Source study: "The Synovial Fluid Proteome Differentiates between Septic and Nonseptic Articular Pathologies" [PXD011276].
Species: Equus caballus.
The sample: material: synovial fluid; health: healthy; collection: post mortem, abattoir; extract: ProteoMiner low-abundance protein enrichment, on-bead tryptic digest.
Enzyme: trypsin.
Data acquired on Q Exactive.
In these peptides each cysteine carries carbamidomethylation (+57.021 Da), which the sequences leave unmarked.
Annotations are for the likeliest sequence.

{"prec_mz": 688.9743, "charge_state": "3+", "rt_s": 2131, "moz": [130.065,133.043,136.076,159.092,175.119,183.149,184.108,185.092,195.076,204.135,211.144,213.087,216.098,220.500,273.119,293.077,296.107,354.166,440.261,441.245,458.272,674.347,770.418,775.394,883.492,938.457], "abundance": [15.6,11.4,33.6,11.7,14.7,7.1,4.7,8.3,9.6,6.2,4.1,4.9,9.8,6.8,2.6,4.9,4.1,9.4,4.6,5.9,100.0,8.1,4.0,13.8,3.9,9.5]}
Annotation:
y1 175.119
y4 458.272
y6 674.347
y7 775.394
y8 938.457
y4-H2O 440.261
y4-NH3 441.245
b2-NH3 195.076
a2 184.108
int PS 185.092
int PD 213.087
immonium C(cam) 133.043
immonium Y 136.076
immonium W 159.092
Possible sequences:
#1 NPDGDKGPWCYTTDPSVR [90%]
Modifications: only the fixed ones
Molecular formula: C88H129N25O31S
Precursor mass error: +0.2 ppm
Matched intensity: 75%
Protein: Plasminogen (PLG, A0A9L0SQ87)
Location: 495-512
Taxon: Equus caballus
Precursor neutral mass: 2063.901 Da